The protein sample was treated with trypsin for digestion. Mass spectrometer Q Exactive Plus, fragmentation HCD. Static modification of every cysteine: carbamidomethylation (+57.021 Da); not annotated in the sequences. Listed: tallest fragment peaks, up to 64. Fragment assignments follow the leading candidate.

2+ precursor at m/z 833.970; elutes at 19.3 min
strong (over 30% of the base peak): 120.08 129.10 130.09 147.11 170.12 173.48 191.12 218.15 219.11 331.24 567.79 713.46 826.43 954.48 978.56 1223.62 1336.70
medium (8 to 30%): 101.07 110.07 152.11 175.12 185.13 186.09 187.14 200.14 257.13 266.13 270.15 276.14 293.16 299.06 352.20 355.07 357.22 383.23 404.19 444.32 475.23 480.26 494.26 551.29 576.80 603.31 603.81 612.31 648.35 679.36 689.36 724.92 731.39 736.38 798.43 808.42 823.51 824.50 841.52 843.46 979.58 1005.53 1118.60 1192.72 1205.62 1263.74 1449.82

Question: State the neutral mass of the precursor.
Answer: It comes to 1665.925 Da, via (m/z − 1.00728) × 2.

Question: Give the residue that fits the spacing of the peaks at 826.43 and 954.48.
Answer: The separation is 128.05, consistent with glutamine (Q) at residue mass 128.06.

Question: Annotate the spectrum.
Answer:
- 147.11: y1+ +K
- 218.15: y2+ +A
- 331.24: y3+ +I
- 444.32: y4+ +I
- 713.46: y7+ +PTA
- 841.52: y8+ +Q
- 978.56: y9+ +H
- 1192.72: y10+ +K[hydroxyisobutyryl]
- 1263.74: y11+ +A
- 724.92: y13++ +GQ
- 219.11: b2+ +AF
- 276.14: b3+ +G
- 404.19: b4+ +Q
- 475.23: b5+ +A
- 689.36: b6+ +K[hydroxyisobutyryl]
- 826.43: b7+ +H
- 954.48: b8+ +Q
- 576.80: b10++ +PT
- 1223.62: b11+ +A
- 612.31: b11++
- 1336.70: b12+ +I
- 129.10: y1-H2O+
- 130.09: y1-NH3+
- 200.14: y2-H2O+
- 823.51: y8-H2O+
- 824.50: y8-NH3+
- 808.42: b7-H2O+
- 567.79: b10-H2O++
- 1205.62: b11-H2O+
- 603.31: b11-H2O++
- 603.81: b11-NH3++
- 191.12: a2+
- 798.43: a7+
- 185.13: AI internal
- 186.09: GQ internal
- 257.13: GQA internal
- 266.13: HQ internal
- 270.15: PTA internal
- 352.20: K[hydroxyisobutyryl]H internal
- 383.23: PTAI internal
- 480.26: K[hydroxyisobutyryl]HQ internal
- 551.29: QAK[hydroxyisobutyryl]H internal
- 101.07: Imm-Q
- 110.07: Imm-H
- 120.08: Imm-F

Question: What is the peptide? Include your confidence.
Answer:
* AFGQAK[hydroxyisobutyryl]HQPTAIIAK [fairly confident]

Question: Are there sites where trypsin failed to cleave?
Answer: The peptide contains none.

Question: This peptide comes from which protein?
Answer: Transketolase (Tkt, P40142), residues 227 to 241.

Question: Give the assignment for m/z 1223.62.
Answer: For m/z 1223.62, the assignment is b11+: the first 11 residues (AFGQAKHQPTA), charge 1+.